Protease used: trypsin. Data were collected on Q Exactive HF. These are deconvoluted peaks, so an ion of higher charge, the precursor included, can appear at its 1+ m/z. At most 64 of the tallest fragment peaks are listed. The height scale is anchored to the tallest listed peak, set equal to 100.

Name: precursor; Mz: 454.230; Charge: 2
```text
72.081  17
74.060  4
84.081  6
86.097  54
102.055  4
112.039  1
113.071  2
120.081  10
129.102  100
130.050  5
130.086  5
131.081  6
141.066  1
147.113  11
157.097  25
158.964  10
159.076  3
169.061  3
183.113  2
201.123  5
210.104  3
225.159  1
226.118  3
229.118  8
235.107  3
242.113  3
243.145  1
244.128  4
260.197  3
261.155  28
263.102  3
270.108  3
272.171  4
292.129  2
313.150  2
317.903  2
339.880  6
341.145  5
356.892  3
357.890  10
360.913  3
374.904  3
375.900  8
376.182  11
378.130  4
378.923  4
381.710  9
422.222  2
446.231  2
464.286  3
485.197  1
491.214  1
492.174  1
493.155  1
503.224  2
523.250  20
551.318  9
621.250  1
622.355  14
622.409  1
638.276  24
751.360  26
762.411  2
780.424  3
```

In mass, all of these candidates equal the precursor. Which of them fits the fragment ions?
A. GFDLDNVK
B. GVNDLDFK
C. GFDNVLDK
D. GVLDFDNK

Option D. Matched b and y ions: 1 for A, 4 for B, 1 for C and 7 for D.

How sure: 0.99
Peak assignments:
129.10 a2
86.10 imm L/I
261.16 y2
751.36 y6
157.10 b2
638.28 y5
523.25 y4
72.08 imm V
147.11 y1
376.18 y3
120.08 imm F
229.12 int. LD
84.08 imm K-NH3
201.12 int. LD-CO
130.09 y1-NH3
244.13 y2-NH3
378.13 int. DFD
235.11 int. DF-CO
263.10 int. DF
491.21 int. LDFD
621.25 y5-NH3
492.17 int. DFDN
243.15 y2-H2O